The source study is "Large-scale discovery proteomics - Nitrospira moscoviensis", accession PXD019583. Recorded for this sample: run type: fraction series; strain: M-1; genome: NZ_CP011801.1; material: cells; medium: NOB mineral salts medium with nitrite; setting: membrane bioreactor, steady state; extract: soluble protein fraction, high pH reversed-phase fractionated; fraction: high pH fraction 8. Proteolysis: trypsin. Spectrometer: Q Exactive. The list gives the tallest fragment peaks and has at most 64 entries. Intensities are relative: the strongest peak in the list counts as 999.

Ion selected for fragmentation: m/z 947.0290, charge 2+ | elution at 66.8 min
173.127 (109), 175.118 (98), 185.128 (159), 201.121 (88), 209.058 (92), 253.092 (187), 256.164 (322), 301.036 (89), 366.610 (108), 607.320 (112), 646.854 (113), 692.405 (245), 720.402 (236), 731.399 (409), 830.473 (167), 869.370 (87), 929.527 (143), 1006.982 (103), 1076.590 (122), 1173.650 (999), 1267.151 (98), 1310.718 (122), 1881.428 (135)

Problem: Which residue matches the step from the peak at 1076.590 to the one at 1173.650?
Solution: The interval measures 97.060 and matches proline (P), residue mass 97.053.

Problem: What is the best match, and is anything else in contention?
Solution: LAALVDHPFVVPSTVTAR
How sure: 99%

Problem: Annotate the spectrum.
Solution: 1173.650 -> y_11; 731.399 -> y_7; 256.164 -> b_3; 692.405 -> a_7; 720.402 -> b_7; 253.092 -> internal DH; 830.473 -> y_8; 185.128 -> b_2; 929.527 -> y_9; 1310.718 -> y_12; 1076.590 -> y_10; 646.854 -> y_12-H2O^2; 173.127 -> internal TV-CO; 175.118 -> y_1; 201.121 -> internal TV

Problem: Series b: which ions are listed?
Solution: b2, b3 and b7.